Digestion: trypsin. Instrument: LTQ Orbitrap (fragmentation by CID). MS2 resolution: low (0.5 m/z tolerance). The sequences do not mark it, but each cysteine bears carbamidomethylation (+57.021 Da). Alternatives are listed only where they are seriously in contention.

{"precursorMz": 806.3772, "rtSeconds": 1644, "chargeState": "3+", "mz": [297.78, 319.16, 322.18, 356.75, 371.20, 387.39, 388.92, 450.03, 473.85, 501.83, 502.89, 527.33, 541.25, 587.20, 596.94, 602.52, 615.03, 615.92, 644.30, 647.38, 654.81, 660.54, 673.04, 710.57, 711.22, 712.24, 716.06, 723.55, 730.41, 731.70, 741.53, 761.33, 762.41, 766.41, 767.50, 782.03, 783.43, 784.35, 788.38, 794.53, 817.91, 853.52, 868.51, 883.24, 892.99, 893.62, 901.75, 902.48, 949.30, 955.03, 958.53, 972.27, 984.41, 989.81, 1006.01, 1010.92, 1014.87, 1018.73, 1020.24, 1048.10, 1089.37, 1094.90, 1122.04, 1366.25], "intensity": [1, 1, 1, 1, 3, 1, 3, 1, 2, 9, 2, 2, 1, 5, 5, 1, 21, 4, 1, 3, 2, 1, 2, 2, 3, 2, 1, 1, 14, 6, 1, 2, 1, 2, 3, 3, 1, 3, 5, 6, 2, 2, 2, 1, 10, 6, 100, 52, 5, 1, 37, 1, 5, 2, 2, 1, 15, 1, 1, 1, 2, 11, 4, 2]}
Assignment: DICLIPSSAHGTNPATANM[Oxidation]AGM[Oxidation]R (confidence 0.99)
Modified residues: oxidation on M19 and oxidation on M22; Formula: C97H161N31O35S3; Monoisotopic mass: 2416.0934 Da; Mass error: +6.8 ppm; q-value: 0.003; Observed mass: 2416.110 Da; Order not shown by the fragments: D1-I2, P6-S8, A9-N13, P14-A15, A20-M22
What each peak is: 388.92: b3; 501.83: b4; 502.89: b4 M+1; 596.94: y5; 615.03: b5; 615.92: b5 M+1; 711.22: y6; 730.41: y21+++ or y14++; 766.41: y15++; 767.50: b15++; 782.03: y7; 892.99: y18-H2O++ or y18-NH3++; 901.75: y18++; 949.30: y19-H2O++; 958.53: y19++; 984.41: b19++; 1014.87: y20++; 1094.90: y21++; 1122.04: b22++; 1366.25: b13